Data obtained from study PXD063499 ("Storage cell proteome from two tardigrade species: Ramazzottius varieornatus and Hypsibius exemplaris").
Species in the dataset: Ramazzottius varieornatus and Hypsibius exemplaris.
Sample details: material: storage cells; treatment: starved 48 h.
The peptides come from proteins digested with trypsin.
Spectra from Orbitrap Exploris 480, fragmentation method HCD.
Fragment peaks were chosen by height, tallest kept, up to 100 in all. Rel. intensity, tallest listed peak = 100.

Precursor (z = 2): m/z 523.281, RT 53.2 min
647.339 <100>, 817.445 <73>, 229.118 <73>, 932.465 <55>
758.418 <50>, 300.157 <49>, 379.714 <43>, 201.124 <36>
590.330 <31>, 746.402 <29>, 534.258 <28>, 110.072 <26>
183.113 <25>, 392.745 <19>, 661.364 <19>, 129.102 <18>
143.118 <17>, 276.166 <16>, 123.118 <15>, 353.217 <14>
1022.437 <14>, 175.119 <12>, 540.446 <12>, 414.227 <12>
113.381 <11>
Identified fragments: 175.119: y1; 276.166: y2; 534.258: y4; 647.339: y5; 746.402: y6; 817.445: y7; 932.465: y8; 229.118: b2; 300.157: b3; 201.124: a2
Putative IDs: {"LDAVLEETR": "almost certain"}
Matched intensity: 59% | Backbone bonds with an ion: 7 of 8 | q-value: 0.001 | Organism: Ramazzottius varieornatus | Residues whose order the peaks leave open: none